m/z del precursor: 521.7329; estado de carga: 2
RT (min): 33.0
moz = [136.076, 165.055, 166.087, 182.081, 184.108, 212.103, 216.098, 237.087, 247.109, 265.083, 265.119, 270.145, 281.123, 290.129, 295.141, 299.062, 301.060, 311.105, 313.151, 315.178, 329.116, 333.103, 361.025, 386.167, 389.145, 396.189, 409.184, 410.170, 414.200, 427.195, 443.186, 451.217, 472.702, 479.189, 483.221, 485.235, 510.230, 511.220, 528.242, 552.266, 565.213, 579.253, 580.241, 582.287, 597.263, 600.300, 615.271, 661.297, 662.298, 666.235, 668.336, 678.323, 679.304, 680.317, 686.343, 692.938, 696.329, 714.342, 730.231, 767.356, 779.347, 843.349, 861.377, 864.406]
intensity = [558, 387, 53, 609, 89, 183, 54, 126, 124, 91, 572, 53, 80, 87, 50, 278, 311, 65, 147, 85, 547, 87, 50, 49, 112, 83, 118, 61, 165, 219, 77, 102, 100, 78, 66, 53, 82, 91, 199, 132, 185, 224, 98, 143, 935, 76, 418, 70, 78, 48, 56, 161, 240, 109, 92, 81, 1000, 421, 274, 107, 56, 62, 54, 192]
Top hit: NPSQTSVM(+15.99)Y
Posterior probability: 98%
Modifications: oxidation on M8
Calculated monoisotopic mass: 1041.4437 Da
Precursor error: +7.2 ppm
Intensity explained: 65%
Protein match: Transmembrane protein 71 (TMEM71, Q6P5X7)
Residues: 91-99
Species: Homo sapiens
Observed mass: 1041.451 Da
Order not fixed by the main ion series: N1-P2, S3-Q4
What each peak is:
b7-H2O 696.329
b6-H2O 597.263
y1 182.081
y2-CH4SO 265.119
Imm-Y 136.076
y2 329.116
b7 714.342
b6 615.271
b4 427.195
b5 528.242
y8-CH4SO 864.406
b2 212.103
internal PSQT 414.200
internal PSQ 313.151
y5-CH4SO 552.266
internal VM(+15.99) 247.109
b4-H2O 409.184
y7-CH4SO 767.356
y4-CH4SO 451.217
a7 686.343
b5-NH3 511.220
a2 184.108
b5-H2O 510.230
b3-H2O 281.123
internal PSQTSV 600.300
y2-H2O 311.105
b4-NH3 410.170
b8 861.377
internal SQ 216.098
internal PSQ-H2O 295.141

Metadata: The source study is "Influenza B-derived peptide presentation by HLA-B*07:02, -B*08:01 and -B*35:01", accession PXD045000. The material is from Homo sapiens. Conditions of this sample: strain: C1R.B*35:01; material: B-lymphoblastoid cells; genotype: transfected with HLA-B*35:01; treatment: uninfected; extract: HLA class I peptides immunopurified with W6/32 antibody; fraction: pool 1. The samples were not digested with a protease. Instrument for these spectra: Q Exactive.